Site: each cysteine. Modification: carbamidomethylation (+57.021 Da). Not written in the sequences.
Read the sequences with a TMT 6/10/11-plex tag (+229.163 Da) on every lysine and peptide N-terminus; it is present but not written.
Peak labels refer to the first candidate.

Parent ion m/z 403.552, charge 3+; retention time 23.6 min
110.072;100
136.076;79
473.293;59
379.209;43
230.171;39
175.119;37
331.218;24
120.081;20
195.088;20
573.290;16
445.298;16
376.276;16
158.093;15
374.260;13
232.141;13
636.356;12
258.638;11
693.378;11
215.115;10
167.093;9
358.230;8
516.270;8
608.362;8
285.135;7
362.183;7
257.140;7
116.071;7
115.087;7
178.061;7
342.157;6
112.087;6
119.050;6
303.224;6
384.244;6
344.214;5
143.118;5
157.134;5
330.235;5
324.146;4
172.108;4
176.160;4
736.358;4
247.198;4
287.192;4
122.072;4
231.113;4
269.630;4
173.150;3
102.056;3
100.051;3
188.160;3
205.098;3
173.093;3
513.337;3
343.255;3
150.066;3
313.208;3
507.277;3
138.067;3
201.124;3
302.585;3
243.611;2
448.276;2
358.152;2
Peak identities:
* 175.119 = y1 +R
* 232.141 = y2 +G
* 379.209 = y3 +F
* 516.270 = y4 +H
* 258.638 = y4++
* 573.290 = y5 +G
* 736.358 = y6 +Y
* 331.218 = b1 +T
* 473.293 = b3 +AA
* 636.356 = b4 +Y
* 693.378 = b5 +G
* 158.093 = y1-NH3
* 215.115 = y2-NH3
* 362.183 = y3-NH3
* 384.244 = b2-H2O
* 303.224 = a1
* 374.260 = a2
* 445.298 = a3
* 608.362 = a4
* 167.093 = int(GH-CO)
* 195.088 = int(GH)
* 205.098 = int(FG)
* 257.140 = int(HF-CO)
* 285.135 = int(HF)
* 342.157 = int(GHF)
* 358.152 = int(YGH)
* 110.072 = imm H
* 112.087 = imm R-NH3
* 120.081 = imm F
* 136.076 = imm Y
* 230.171 = cleaved tag
Leading candidate: TAAYGHFGR
Confidence: confident
Elemental formula: C52[13C]4H82N15[15N]O14
Bonds covered: 7 of 8
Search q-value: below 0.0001
From protein: S-adenosylmethionine synthase isoform type-2 (Mat2a, Q3THS6)
Residues: 374-382
Taxon: Mus musculus
Residues whose order the peaks leave open: none

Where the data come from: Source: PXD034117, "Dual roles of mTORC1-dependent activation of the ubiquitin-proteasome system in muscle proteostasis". The sample originates from Mus musculus. Sample details: material: skeletal muscle. Digestion: trypsin. Source instrument: Q Exactive HF.